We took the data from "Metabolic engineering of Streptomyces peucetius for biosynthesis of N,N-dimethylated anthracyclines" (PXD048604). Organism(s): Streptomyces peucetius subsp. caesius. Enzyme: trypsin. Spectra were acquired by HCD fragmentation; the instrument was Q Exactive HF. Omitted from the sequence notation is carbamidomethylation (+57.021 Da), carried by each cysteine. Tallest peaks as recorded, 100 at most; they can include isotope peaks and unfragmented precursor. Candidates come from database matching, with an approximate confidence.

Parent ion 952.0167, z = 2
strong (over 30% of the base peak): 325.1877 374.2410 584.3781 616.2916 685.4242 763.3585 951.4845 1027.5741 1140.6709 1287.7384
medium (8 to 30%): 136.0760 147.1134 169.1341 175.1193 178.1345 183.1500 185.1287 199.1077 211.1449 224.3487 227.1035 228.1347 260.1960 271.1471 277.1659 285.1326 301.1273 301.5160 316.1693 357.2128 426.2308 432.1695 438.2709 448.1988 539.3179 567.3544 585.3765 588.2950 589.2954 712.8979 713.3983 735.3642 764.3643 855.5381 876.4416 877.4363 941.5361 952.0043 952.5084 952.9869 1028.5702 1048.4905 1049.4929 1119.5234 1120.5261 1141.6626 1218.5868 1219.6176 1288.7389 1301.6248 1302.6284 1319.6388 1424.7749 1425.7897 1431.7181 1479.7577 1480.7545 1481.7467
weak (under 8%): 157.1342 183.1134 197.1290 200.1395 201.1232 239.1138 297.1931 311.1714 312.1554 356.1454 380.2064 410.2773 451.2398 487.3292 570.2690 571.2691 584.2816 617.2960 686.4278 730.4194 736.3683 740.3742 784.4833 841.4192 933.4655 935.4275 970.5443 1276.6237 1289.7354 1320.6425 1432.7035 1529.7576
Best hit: IAMYHFLGDAVTPLNLK, probability 0.99
Monoisotopic mass: 1902.0073 Da
Explained intensity: 74%
Bonds covered: 15 of 16
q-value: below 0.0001
Residues the ladder does not order: I1-A2
Explained peaks:
y1 147.1134
y2 260.1960
y3 374.2410
y4 487.3292
y5 584.3781
y6 685.4242
y7 784.4833
y8 855.5381
y9 970.5443
y10 1027.5741
y11 1140.6709
y12 1287.7384
y13 1424.7749
y13(2+) 712.8979
b2 185.1287
b3 316.1693
b5 616.2916
b6 763.3585
b7 876.4416
b8 933.4655
b9 1048.4905
b10 1119.5234
b11 1218.5868
b12 1319.6388
b14 1529.7576
y3-NH3 357.2128
y5-NH3 567.3544
b12-H2O 1301.6248
a2 157.1342
a5 588.2950
a6 735.3642
prec(2+) 952.0043
int VT-H2O 183.1134
int PL-CO 183.1500
int TP 199.1077
int LN-CO 200.1395
int VT 201.1232
int PL 211.1449
int LN 228.1347
int HF 285.1326
int YH 301.1273
int PLN 325.1877
int MYH 432.1695
int PLNL 438.2709
int YHF 448.1988
Y immonium 136.0760
y5 iso1 585.3765
a5 iso1 589.2954
b5 iso1 617.2960
y6 iso1 686.4278
y13(2+) iso1 713.3983
a6 iso1 736.3683
b6 iso1 764.3643
prec(2+) iso1 952.5084
y10 iso1 1028.5702
b9 iso1 1049.4929
b10 iso1 1120.5261
y12 iso1 1288.7389
y12 iso2 1289.7354
b12-H2O iso1 1302.6284
b12 iso1 1320.6425
y13 iso1 1425.7897